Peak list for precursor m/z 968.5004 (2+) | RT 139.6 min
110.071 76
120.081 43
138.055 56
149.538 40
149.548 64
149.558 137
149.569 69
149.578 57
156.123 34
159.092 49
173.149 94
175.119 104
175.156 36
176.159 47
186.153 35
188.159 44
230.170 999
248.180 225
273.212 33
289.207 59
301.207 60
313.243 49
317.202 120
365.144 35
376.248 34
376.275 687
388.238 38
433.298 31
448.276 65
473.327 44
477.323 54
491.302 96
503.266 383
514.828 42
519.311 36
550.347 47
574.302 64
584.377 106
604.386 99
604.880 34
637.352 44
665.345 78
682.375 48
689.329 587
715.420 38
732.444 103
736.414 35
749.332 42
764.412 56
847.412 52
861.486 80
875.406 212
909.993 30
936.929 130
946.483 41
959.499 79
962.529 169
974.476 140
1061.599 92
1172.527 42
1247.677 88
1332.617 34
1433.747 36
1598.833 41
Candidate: [+229.1629]-SADADWVTEQLDK[+229.1629]
ID confidence: strong, 90%
Molecular formula: C79[13C]8H136N18[15N]2O29
Precursor error: -6.6 ppm
Share of listed intensity explained: 65%
Cleavages seen: 12 of 12
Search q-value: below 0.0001
Order not shown by the fragments: none
Fragment ions: 376.28 (y1); 491.30 (y2); 604.39 (y3); 732.44 (y4); 861.49 (y5); 962.53 (y6); 1061.60 (y7); 1247.68 (y8); 1433.75 (y10); 317.20 (b1); 388.24 (b2); 503.27 (b3); 574.30 (b4); 689.33 (b5); 875.41 (b6); 974.48 (b7); 1332.62 (b10); 715.42 (y4-NH3); 289.21 (a1); 847.41 (a6); 946.48 (a7); 959.50 (precursor-H2O 2+); 159.09 (imm W); 230.17 (whole tag)

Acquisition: Organism of origin: Sus scrofa domesticus. Sample details: strain: Large White; material: myocardial tissue. The protease here was trypsin. Setup: Orbitrap Fusion, HCD.